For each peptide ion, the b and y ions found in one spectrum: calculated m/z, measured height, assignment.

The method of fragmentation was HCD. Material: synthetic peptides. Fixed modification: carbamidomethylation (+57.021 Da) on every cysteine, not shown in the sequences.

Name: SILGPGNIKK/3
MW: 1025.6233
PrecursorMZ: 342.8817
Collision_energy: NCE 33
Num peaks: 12
147.113 663 y1
201.123 376 b2
275.208 771 y2
314.207 19 b3
328.708 999 y6^2
357.219 360 y7^2
388.292 137 y3
413.761 20 y8^2
502.335 142 y4
559.356 882 y5
656.409 361 y6
713.430 730 y7

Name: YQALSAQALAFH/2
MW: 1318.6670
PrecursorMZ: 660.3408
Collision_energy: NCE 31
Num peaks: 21
156.077 283 y1
292.129 999 b2
303.145 230 y2
343.685 6 y6^2
363.166 685 b3
374.182 256 y3
422.719 6 y8^2
476.250 35 b4
479.261 9 y9^2
487.266 136 y4
558.303 145 y5
563.282 14 b5
578.809 6 y11^2
634.320 14 b6
686.362 84 y6
757.399 157 y7
833.415 10 b8
844.431 403 y8
957.515 207 y9
1028.552 471 y10
1156.611 6 y11

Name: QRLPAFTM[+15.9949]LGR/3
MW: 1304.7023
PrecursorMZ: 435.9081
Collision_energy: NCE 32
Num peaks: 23
175.119 306 y1
199.629 54 b3^2
232.140 264 y2
246.634 21 y4^2
248.156 70 b4^2
283.674 68 b5^2
285.167 202 b2
297.157 81 y5^2
345.224 556 y3
357.208 17 b6^2
370.692 15 y6^2
398.251 547 b3
407.732 10 b7^2
454.737 15 y8^2
492.260 350 y4
566.341 999 b5
589.329 19 y10^2
593.308 403 y5
713.409 269 b6
740.376 82 y6
811.413 24 y7
814.457 27 b7
961.492 15 b8

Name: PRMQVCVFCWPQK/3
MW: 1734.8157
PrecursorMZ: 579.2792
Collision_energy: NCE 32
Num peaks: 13
147.113 404 y1
257.134 125 b4^2
372.224 999 y3
386.683 243 b6^2
513.260 549 b4
558.303 260 y4
612.329 695 b5
718.334 445 y5
772.359 463 b6
865.403 722 y6
871.428 175 b7
964.471 292 y7
1124.502 123 y8

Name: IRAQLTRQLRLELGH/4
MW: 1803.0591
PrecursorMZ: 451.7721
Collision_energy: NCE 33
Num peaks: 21
156.077 818 y1
213.098 95 y2
235.148 45 b4^2
270.192 35 b2
326.182 51 y3
412.926 97 b10^3
419.251 27 y7^2
420.264 32 b7^2
455.225 23 y4
469.288 126 b4
483.280 28 y8^2
484.293 165 b8^2
488.620 17 y12^3
493.635 220 b12^3
512.299 113 y13^3
531.330 118 b13^3
540.835 47 b9^2
550.337 999 b14^3
568.309 20 y5
582.372 33 b5
732.426 25 y12^2